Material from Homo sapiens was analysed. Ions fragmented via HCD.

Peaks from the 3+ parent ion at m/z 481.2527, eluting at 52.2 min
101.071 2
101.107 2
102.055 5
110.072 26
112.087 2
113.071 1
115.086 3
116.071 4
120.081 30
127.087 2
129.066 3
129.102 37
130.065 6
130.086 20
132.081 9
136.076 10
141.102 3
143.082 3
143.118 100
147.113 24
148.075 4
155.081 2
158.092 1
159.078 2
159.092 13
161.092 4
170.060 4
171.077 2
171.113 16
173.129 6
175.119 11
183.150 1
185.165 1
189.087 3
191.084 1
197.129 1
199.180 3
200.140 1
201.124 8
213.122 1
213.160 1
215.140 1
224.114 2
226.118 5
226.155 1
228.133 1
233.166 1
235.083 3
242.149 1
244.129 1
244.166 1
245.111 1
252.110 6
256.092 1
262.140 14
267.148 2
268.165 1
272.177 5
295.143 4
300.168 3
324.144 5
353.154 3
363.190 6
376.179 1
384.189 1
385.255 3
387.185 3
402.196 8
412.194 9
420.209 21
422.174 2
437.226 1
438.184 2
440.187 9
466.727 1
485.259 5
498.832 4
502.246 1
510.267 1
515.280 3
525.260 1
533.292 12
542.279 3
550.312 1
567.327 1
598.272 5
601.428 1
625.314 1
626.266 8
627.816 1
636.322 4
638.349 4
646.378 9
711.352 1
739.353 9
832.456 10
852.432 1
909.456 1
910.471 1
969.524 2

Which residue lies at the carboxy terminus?
Lysine (K).

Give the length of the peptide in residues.
Its length is 13 residues.

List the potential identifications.
GLSTNHWLIGTDK (0.99)

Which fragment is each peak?
101.107 imm(K)
110.072 imm(H)
129.102 y1-H2O
130.086 y1-NH3
143.118 a2
147.113 y1
159.078 GT internal
159.092 imm(W)
161.092 ST-CO internal
171.077 ST-H2O internal
171.113 b2
173.129 LS-CO internal
189.087 ST internal
201.124 LS internal
224.114 NH-CO internal
244.129 y2-H2O
245.111 y2-NH3
252.110 NH internal
262.140 y2
267.148 y5²⁺
272.177 WL-CO internal
300.168 WL internal
324.144 HW internal
353.154 TNH internal
363.190 y3
387.185 IGTD internal
402.196 y4-H2O
420.209 y4
440.187 STNH internal
485.259 y8²⁺
515.280 y5-H2O
533.292 y5
542.279 y9²⁺
550.312 HWLI internal
627.816 y11-NH3²⁺
636.322 y11²⁺
646.378 y6
832.456 y7
909.456 b8
969.524 y8